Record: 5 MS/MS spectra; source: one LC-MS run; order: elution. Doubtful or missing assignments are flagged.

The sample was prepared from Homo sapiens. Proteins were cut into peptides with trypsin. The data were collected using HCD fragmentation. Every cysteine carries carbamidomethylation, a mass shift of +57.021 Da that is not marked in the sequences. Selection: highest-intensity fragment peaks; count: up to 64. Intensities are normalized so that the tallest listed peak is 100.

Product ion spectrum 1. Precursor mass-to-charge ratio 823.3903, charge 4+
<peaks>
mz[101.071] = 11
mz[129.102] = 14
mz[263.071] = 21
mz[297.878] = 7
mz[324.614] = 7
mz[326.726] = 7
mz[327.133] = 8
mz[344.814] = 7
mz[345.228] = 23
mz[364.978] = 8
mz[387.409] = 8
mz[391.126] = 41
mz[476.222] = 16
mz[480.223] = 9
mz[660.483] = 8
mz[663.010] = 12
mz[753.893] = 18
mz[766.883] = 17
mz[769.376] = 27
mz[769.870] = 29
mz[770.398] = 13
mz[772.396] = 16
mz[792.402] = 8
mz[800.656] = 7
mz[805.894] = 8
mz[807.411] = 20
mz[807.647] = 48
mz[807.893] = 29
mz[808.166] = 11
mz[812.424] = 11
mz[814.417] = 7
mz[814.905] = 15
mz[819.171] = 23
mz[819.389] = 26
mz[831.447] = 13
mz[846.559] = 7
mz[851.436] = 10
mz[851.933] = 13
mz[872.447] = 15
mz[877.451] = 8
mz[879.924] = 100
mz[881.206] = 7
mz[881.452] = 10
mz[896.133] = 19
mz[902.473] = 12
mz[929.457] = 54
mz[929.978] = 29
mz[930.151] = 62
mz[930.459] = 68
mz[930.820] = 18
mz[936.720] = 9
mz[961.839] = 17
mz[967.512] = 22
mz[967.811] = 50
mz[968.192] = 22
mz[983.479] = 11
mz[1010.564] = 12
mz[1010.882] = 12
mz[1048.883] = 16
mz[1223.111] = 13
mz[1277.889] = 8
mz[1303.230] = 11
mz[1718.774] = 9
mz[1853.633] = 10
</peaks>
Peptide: M(+15.99)DQITAQKEEDKVGGTPSREQDAAQTDGLR
Estimated probability: 60%
Runners-up: n/a
What each peak is:
<peaks>
mz[101.071] = 11 [immonium Q]
mz[129.102] = 14 [none]
mz[263.071] = 21 [b2]
mz[297.878] = 7 [none]
mz[324.614] = 7 [none]
mz[326.726] = 7 [none]
mz[327.133] = 8 [b3-CH4SO]
mz[344.814] = 7 [none]
mz[345.228] = 23 [y3]
mz[364.978] = 8 [none]
mz[387.409] = 8 [none]
mz[391.126] = 41 [b3]
mz[476.222] = 16 [none]
mz[480.223] = 9 [none]
mz[660.483] = 8 [none]
mz[663.010] = 12 [none]
mz[753.893] = 18 [none]
mz[766.883] = 17 [none]
mz[769.376] = 27 [none]
mz[769.870] = 29 [none]
mz[770.398] = 13 [none]
mz[772.396] = 16 [none]
mz[792.402] = 8 [none]
mz[800.656] = 7 [none]
mz[805.894] = 8 [none]
mz[807.411] = 20 [none]
mz[807.647] = 48 [none]
mz[807.893] = 29 [none]
mz[808.166] = 11 [none]
mz[812.424] = 11 [none]
mz[814.417] = 7 [y8-NH3]
mz[814.905] = 15 [none]
mz[819.171] = 23 [none]
mz[819.389] = 26 [none]
mz[831.447] = 13 [y8]
mz[846.559] = 7 [none]
mz[851.436] = 10 [none]
mz[851.933] = 13 [none]
mz[872.447] = 15 [none]
mz[877.451] = 8 [none]
mz[879.924] = 100 [y17++]
mz[881.206] = 7 [none]
mz[881.452] = 10 [none]
mz[896.133] = 19 [none]
mz[902.473] = 12 [none]
mz[929.457] = 54 [y18++]
mz[929.978] = 29 [none]
mz[930.151] = 62 [none]
mz[930.459] = 68 [none]
mz[930.820] = 18 [none]
mz[936.720] = 9 [none]
mz[961.839] = 17 [none]
mz[967.512] = 22 [none]
mz[967.811] = 50 [none]
mz[968.192] = 22 [none]
mz[983.479] = 11 [none]
mz[1010.564] = 12 [none]
mz[1010.882] = 12 [none]
mz[1048.883] = 16 [none]
mz[1223.111] = 13 [none]
mz[1277.889] = 8 [none]
mz[1303.230] = 11 [none]
mz[1718.774] = 9 [none]
mz[1853.633] = 10 [none]
</peaks>

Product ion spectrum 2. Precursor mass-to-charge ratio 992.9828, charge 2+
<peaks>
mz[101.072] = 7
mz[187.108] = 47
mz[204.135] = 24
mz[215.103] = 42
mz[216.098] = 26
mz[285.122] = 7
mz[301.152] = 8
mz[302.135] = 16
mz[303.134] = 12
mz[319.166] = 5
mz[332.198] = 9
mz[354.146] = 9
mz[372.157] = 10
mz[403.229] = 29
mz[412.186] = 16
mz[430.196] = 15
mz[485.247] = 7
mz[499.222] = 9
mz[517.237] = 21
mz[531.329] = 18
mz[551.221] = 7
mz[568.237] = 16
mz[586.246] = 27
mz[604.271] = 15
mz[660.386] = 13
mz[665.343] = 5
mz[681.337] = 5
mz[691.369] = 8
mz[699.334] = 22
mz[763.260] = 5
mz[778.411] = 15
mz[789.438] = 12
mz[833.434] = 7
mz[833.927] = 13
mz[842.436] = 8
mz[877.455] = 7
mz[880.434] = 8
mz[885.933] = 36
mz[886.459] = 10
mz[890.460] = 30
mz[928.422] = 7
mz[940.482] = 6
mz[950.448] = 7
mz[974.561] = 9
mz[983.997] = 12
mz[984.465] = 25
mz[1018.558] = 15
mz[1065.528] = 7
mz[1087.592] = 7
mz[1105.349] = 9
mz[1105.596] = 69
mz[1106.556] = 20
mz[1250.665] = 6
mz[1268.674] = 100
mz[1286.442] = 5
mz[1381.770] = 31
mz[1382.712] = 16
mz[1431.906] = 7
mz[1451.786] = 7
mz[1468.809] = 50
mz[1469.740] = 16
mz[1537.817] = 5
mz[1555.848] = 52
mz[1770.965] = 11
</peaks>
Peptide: DVSQSSIYSQTEEKAQGK
Estimated probability: 90%
Runners-up: n/a
Mods: none
Calculated monoisotopic mass: 1983.9385 Da
Explained intensity: 34%
What each peak is:
<peaks>
mz[101.072] = 7 [immonium Q]
mz[187.108] = 47 [a2]
mz[204.135] = 24 [y2]
mz[215.103] = 42 [b2]
mz[216.098] = 26 [none]
mz[285.122] = 7 [none]
mz[301.152] = 8 [none]
mz[302.135] = 16 [b3]
mz[303.134] = 12 [none]
mz[319.166] = 5 [none]
mz[332.198] = 9 [y3]
mz[354.146] = 9 [none]
mz[372.157] = 10 [none]
mz[403.229] = 29 [y4]
mz[412.186] = 16 [b4-H2O]
mz[430.196] = 15 [b4]
mz[485.247] = 7 [none]
mz[499.222] = 9 [b5-H2O]
mz[517.237] = 21 [none]
mz[531.329] = 18 [y5]
mz[551.221] = 7 [none]
mz[568.237] = 16 [none]
mz[586.246] = 27 [b6-H2O]
mz[604.271] = 15 [none]
mz[660.386] = 13 [none]
mz[665.343] = 5 [none]
mz[681.337] = 5 [none]
mz[691.369] = 8 [none]
mz[699.334] = 22 [b7-H2O]
mz[763.260] = 5 [none]
mz[778.411] = 15 [none]
mz[789.438] = 12 [none]
mz[833.434] = 7 [none]
mz[833.927] = 13 [none]
mz[842.436] = 8 [none]
mz[877.455] = 7 [none]
mz[880.434] = 8 [none]
mz[885.933] = 36 [y16++]
mz[886.459] = 10 [none]
mz[890.460] = 30 [y8]
mz[928.422] = 7 [none]
mz[940.482] = 6 [none]
mz[950.448] = 7 [none]
mz[974.561] = 9 [none]
mz[983.997] = 12 [none]
mz[984.465] = 25 [precursor-NH3++]
mz[1018.558] = 15 [none]
mz[1065.528] = 7 [none]
mz[1087.592] = 7 [none]
mz[1105.349] = 9 [none]
mz[1105.596] = 69 [none]
mz[1106.556] = 20 [none]
mz[1250.665] = 6 [none]
mz[1268.674] = 100 [none]
mz[1286.442] = 5 [none]
mz[1381.770] = 31 [none]
mz[1382.712] = 16 [none]
mz[1431.906] = 7 [none]
mz[1451.786] = 7 [none]
mz[1468.809] = 50 [none]
mz[1469.740] = 16 [none]
mz[1537.817] = 5 [none]
mz[1555.848] = 52 [none]
mz[1770.965] = 11 [none]
</peaks>

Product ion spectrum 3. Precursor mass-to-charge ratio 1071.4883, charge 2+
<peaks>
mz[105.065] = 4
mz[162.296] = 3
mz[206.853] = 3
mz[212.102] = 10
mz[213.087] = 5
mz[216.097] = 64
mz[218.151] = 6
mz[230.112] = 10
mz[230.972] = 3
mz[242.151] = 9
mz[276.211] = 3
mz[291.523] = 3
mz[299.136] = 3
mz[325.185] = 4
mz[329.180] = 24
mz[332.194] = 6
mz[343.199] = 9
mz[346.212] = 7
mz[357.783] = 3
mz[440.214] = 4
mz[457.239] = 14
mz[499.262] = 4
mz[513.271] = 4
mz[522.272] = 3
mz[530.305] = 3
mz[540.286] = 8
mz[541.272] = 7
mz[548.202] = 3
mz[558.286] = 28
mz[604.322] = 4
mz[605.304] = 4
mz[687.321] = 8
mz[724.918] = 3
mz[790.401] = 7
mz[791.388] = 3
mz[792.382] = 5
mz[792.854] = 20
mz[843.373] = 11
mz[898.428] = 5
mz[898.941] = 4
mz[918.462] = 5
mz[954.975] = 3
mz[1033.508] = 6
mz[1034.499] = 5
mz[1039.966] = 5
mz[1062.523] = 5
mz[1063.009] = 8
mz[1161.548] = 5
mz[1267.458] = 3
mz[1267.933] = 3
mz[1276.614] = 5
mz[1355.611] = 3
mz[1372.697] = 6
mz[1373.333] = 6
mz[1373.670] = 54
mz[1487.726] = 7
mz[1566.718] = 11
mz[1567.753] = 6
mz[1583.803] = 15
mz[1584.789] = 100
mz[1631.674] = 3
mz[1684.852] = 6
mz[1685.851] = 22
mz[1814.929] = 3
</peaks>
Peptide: SQIQTPNPN(+0.98)QDQWSGQNAK
Estimated probability: 30%
Runners-up: SQIQTPN(+0.98)PNQDQWSGQNAK (prob. 20%); SQIQTPNPNQDQ(+0.98)WSGQNAK (prob. 15%); SQIQTPNPNQ(+0.98)DQWSGQNAK (prob. 15%)
The doubt is over which residue is modified.
What each peak is for the first candidate:
<peaks>
mz[105.065] = 4 [none]
mz[162.296] = 3 [none]
mz[206.853] = 3 [none]
mz[212.102] = 10 [none]
mz[213.087] = 5 [none]
mz[216.097] = 64 [b2]
mz[218.151] = 6 [y2]
mz[230.112] = 10 [none]
mz[230.972] = 3 [none]
mz[242.151] = 9 [none]
mz[276.211] = 3 [none]
mz[291.523] = 3 [none]
mz[299.136] = 3 [none]
mz[325.185] = 4 [int IQT-H2O]
mz[329.180] = 24 [b3]
mz[332.194] = 6 [y3]
mz[343.199] = 9 [int IQT]
mz[346.212] = 7 [none]
mz[357.783] = 3 [none]
mz[440.214] = 4 [b4-NH3]
mz[457.239] = 14 [b4]
mz[499.262] = 4 [none]
mz[513.271] = 4 [none]
mz[522.272] = 3 [none]
mz[530.305] = 3 [none]
mz[540.286] = 8 [b5-H2O]
mz[541.272] = 7 [b5-NH3]
mz[548.202] = 3 [none]
mz[558.286] = 28 [b5]
mz[604.322] = 4 [none]
mz[605.304] = 4 [none]
mz[687.321] = 8 [y12++]
mz[724.918] = 3 [none]
mz[790.401] = 7 [none]
mz[791.388] = 3 [none]
mz[792.382] = 5 [none]
mz[792.854] = 20 [y14++]
mz[843.373] = 11 [y15++]
mz[898.428] = 5 [none]
mz[898.941] = 4 [none]
mz[918.462] = 5 [none]
mz[954.975] = 3 [none]
mz[1033.508] = 6 [none]
mz[1034.499] = 5 [none]
mz[1039.966] = 5 [none]
mz[1062.523] = 5 [none]
mz[1063.009] = 8 [none]
mz[1161.548] = 5 [y10]
mz[1267.458] = 3 [none]
mz[1267.933] = 3 [none]
mz[1276.614] = 5 [none]
mz[1355.611] = 3 [y12-H2O]
mz[1372.697] = 6 [none]
mz[1373.333] = 6 [none]
mz[1373.670] = 54 [none]
mz[1487.726] = 7 [none]
mz[1566.718] = 11 [y14-H2O]
mz[1567.753] = 6 [none]
mz[1583.803] = 15 [none]
mz[1584.789] = 100 [none]
mz[1631.674] = 3 [none]
mz[1684.852] = 6 [none]
mz[1685.851] = 22 [none]
mz[1814.929] = 3 [none]
</peaks>

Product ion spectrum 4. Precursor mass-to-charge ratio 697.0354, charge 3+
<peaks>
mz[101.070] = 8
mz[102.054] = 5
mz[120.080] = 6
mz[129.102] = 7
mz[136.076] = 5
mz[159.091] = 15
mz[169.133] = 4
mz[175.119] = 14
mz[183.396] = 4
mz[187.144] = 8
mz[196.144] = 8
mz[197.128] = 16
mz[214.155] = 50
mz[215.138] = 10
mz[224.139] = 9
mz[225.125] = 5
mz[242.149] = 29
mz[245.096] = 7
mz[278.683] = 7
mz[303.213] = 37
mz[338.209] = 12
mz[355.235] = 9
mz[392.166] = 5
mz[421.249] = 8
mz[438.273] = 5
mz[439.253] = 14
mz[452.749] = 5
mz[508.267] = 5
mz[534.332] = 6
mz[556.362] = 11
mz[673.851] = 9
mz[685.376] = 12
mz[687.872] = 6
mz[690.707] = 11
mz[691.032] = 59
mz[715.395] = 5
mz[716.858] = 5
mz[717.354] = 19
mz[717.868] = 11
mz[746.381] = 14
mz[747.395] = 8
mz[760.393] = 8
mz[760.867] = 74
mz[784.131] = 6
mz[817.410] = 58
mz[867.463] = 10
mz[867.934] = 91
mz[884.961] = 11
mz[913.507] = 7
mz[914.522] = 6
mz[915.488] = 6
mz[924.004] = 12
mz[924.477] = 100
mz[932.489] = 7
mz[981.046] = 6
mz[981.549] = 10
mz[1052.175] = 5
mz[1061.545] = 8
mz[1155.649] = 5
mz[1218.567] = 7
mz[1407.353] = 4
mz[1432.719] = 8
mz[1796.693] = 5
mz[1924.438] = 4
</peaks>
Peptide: QLLTLSSELSQARDEN(+0.98)KR
Estimated probability: 85%
Runners-up: QLLTLSSELSQ(+0.98)ARDENKR (prob. 5%)
The doubt is over which residue is modified.
Mods: deamidation on N16
Calculated monoisotopic mass: 2088.0811 Da
Explained intensity: 67%
What each peak is for the first candidate:
<peaks>
mz[101.070] = 8 [a1]
mz[102.054] = 5 [immonium E]
mz[120.080] = 6 [none]
mz[129.102] = 7 [none]
mz[136.076] = 5 [none]
mz[159.091] = 15 [none]
mz[169.133] = 4 [none]
mz[175.119] = 14 [y1]
mz[183.396] = 4 [none]
mz[187.144] = 8 [int LT-CO]
mz[196.144] = 8 [none]
mz[197.128] = 16 [int LT-H2O]
mz[214.155] = 50 [a2]
mz[215.138] = 10 [int LT]
mz[224.139] = 9 [b2-H2O]
mz[225.125] = 5 [b2-NH3]
mz[242.149] = 29 [b2]
mz[245.096] = 7 [none]
mz[278.683] = 7 [none]
mz[303.213] = 37 [y2]
mz[338.209] = 12 [b3-NH3]
mz[355.235] = 9 [b3]
mz[392.166] = 5 [none]
mz[421.249] = 8 [none]
mz[438.273] = 5 [b4-H2O]
mz[439.253] = 14 [b4-NH3]
mz[452.749] = 5 [none]
mz[508.267] = 5 [none]
mz[534.332] = 6 [none]
mz[556.362] = 11 [none]
mz[673.851] = 9 [none]
mz[685.376] = 12 [none]
mz[687.872] = 6 [none]
mz[690.707] = 11 [none]
mz[691.032] = 59 [precursor-H2O+++]
mz[715.395] = 5 [none]
mz[716.858] = 5 [none]
mz[717.354] = 19 [y12++]
mz[717.868] = 11 [none]
mz[746.381] = 14 [none]
mz[747.395] = 8 [none]
mz[760.393] = 8 [none]
mz[760.867] = 74 [y13++]
mz[784.131] = 6 [none]
mz[817.410] = 58 [y14++]
mz[867.463] = 10 [none]
mz[867.934] = 91 [y15++]
mz[884.961] = 11 [none]
mz[913.507] = 7 [none]
mz[914.522] = 6 [none]
mz[915.488] = 6 [none]
mz[924.004] = 12 [none]
mz[924.477] = 100 [y16++]
mz[932.489] = 7 [none]
mz[981.046] = 6 [none]
mz[981.549] = 10 [none]
mz[1052.175] = 5 [none]
mz[1061.545] = 8 [none]
mz[1155.649] = 5 [none]
mz[1218.567] = 7 [none]
mz[1407.353] = 4 [none]
mz[1432.719] = 8 [none]
mz[1796.693] = 5 [none]
mz[1924.438] = 4 [none]
</peaks>

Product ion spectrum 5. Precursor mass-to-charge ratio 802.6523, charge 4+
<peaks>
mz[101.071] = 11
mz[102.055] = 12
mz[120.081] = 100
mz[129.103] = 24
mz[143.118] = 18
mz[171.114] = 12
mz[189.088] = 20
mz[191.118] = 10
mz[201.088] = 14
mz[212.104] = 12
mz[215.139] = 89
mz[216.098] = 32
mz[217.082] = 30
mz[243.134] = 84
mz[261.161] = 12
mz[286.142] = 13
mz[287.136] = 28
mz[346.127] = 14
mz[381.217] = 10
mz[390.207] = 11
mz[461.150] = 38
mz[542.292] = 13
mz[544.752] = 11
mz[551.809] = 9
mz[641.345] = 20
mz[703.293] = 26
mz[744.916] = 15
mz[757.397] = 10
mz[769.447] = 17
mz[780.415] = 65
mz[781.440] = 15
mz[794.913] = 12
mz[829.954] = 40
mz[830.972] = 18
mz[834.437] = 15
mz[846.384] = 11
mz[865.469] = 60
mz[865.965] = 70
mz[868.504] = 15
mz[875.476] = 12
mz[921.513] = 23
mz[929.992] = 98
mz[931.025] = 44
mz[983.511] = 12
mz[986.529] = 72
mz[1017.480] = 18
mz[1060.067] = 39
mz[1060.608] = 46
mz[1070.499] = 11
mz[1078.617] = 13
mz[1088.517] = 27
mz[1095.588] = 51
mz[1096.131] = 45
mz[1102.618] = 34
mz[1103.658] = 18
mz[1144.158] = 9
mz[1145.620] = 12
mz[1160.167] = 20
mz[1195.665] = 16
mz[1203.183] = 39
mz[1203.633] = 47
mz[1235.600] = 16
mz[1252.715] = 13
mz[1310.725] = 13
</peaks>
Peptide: LESEEDVSQAFLEAVAEEKPHVKPYFSK via the M+1 peak
Estimated probability: 85%
Runners-up: n/a
Mods: none
Calculated monoisotopic mass: 3205.5819 Da
Explained intensity: 62%
What each peak is:
<peaks>
mz[101.071] = 11 [immonium Q]
mz[102.055] = 12 [immonium E]
mz[120.081] = 100 [immonium F]
mz[129.103] = 24 [y1-H2O]
mz[143.118] = 18 [int AV-CO]
mz[171.114] = 12 [int AV]
mz[189.088] = 20 [int ES-CO]
mz[191.118] = 10 [none]
mz[201.088] = 14 [int EA]
mz[212.104] = 12 [none]
mz[215.139] = 89 [a2]
mz[216.098] = 32 [int SQ]
mz[217.082] = 30 [int ES]
mz[243.134] = 84 [b2]
mz[261.161] = 12 [int FL]
mz[286.142] = 13 [none]
mz[287.136] = 28 [int SQA]
mz[346.127] = 14 [int ESE]
mz[381.217] = 10 [y3]
mz[390.207] = 11 [int FLE]
mz[461.150] = 38 [int SEED]
mz[542.292] = 13 [none]
mz[544.752] = 11 [none]
mz[551.809] = 9 [y9++]
mz[641.345] = 20 [none]
mz[703.293] = 26 [none]
mz[744.916] = 15 [none]
mz[757.397] = 10 [none]
mz[769.447] = 17 [none]
mz[780.415] = 65 [y13++]
mz[781.440] = 15 [none]
mz[794.913] = 12 [none]
mz[829.954] = 40 [y14++]
mz[830.972] = 18 [none]
mz[834.437] = 15 [none]
mz[846.384] = 11 [none]
mz[865.469] = 60 [y15++]
mz[865.965] = 70 [y15++ M+1]
mz[868.504] = 15 [y7]
mz[875.476] = 12 [none]
mz[921.513] = 23 [none]
mz[929.992] = 98 [y16++]
mz[931.025] = 44 [none]
mz[983.511] = 12 [none]
mz[986.529] = 72 [y17++]
mz[1017.480] = 18 [none]
mz[1060.067] = 39 [y18++]
mz[1060.608] = 46 [none]
mz[1070.499] = 11 [none]
mz[1078.617] = 13 [none]
mz[1088.517] = 27 [none]
mz[1095.588] = 51 [y19++]
mz[1096.131] = 45 [none]
mz[1102.618] = 34 [y9]
mz[1103.658] = 18 [none]
mz[1144.158] = 9 [none]
mz[1145.620] = 12 [none]
mz[1160.167] = 20 [none]
mz[1195.665] = 16 [none]
mz[1203.183] = 39 [none]
mz[1203.633] = 47 [none]
mz[1235.600] = 16 [none]
mz[1252.715] = 13 [none]
mz[1310.725] = 13 [none]
</peaks>